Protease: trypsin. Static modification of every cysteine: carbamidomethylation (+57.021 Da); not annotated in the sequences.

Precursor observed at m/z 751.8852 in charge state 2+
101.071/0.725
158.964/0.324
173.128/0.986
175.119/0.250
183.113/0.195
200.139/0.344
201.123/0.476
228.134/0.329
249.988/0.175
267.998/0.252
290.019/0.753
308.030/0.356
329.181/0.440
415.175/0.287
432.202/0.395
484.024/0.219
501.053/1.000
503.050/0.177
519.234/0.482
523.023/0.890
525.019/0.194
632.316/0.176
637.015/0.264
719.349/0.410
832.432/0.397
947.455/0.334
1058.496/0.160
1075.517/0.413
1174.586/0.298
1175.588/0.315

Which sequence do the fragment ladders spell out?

The precursor appears at m/z 751.8852 with charge 2+; its neutral mass is 1501.756 Da.

Here is the y series, read from the C-terminus and starting from water plus a proton (19.018):
y1 175.119: +156.101 = R
y3 432.202: +257.083 = a gap that fits C(+57.02) + P, or E + Q (order open)
y4 519.234: +87.032 = S
y5 632.316: +113.082 = L/I
y6 719.349: +87.033 = S
y7 832.432: +113.083 = L/I
y8 947.455: +115.023 = D
y9 1075.517: +128.062 = Q
y10 1174.586: +99.069 = V
Mass difference, last y ion to MH+: 328.18 = unidentified residues

From the N-terminus, the b series, with one proton (1.007) as its origin:
b2 201.123: +200.116 = a gap that fits L/I + S, or T + V (order open)
b3 329.181: +128.058 = Q

So far the sequence reads [gap 200.116]QVQDLSLS[gap 257.083]R, with masses in place of the unread parts. Leu and Ile weigh the same, so both are written L.

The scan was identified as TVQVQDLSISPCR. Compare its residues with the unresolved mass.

- TV: calculated 200.116, observed 200.116
- PC[Carbamidomethyl]: calculated 257.083, observed 257.083
Total: 1501.756 Da calculated, 1501.756 Da from the precursor.

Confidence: firm, 99%
Peaks accounted for:
175.119: y1
432.202: y3
519.234: y4
632.316: y5
719.349: y6
832.432: y7
947.455: y8
1075.517: y9
1174.586: y10
201.123: b2
329.181: b3
415.175: y3-NH3
1058.496: y9-NH3
183.113: b2-H2O
173.128: a2
200.139: internal VQ-CO
228.134: internal VQ
101.071: imm Q
1175.588: y10 isotope